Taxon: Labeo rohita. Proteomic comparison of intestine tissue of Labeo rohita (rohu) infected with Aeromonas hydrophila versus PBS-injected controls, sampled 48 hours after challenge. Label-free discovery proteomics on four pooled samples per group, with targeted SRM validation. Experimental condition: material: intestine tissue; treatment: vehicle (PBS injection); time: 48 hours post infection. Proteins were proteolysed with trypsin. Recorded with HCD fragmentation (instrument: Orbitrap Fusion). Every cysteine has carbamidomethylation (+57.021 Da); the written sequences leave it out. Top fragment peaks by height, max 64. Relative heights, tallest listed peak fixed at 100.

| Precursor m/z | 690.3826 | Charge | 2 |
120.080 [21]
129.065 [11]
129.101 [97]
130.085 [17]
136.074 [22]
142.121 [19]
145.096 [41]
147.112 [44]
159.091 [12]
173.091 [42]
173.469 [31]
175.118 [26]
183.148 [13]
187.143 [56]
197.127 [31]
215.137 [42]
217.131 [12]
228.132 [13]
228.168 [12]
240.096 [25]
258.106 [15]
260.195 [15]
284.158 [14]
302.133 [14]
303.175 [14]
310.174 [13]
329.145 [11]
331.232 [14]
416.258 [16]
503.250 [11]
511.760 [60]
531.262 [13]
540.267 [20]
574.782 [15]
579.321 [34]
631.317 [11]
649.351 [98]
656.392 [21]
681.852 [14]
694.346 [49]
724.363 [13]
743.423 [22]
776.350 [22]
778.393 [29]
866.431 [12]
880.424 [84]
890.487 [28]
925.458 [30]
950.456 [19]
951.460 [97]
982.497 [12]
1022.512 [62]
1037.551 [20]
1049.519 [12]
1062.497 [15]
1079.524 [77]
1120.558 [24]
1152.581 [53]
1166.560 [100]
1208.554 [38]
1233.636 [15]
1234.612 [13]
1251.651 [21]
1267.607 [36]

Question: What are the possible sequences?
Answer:
* KVDFFSPEVAIK (99%)

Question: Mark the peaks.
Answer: 129.101 -> y1-H2O, 1152.581 -> y10, 147.112 -> y1, 890.487 -> y8, 1120.558 -> b10, 743.423 -> y7, 1251.651 -> y11, 120.080 -> imm F, 656.392 -> y6, 1037.551 -> y9, 950.456 -> b8, 130.085 -> y1-NH3, 260.195 -> y2, 1233.636 -> b11, 331.232 -> y3, 1234.612 -> y11-NH3, 724.363 -> b6, 1049.519 -> b9, 228.168 -> b2
Probably co-isolated: TAEQAWDYLQR [z=2] - 173.091 -> b2, 175.118 -> y1, 302.133 -> b3, 303.175 -> y2, 416.258 -> y3, 579.321 -> y4, 694.346 -> y5, 880.424 -> y6, 951.460 -> y7, 1079.524 -> y8, 1208.554 -> y9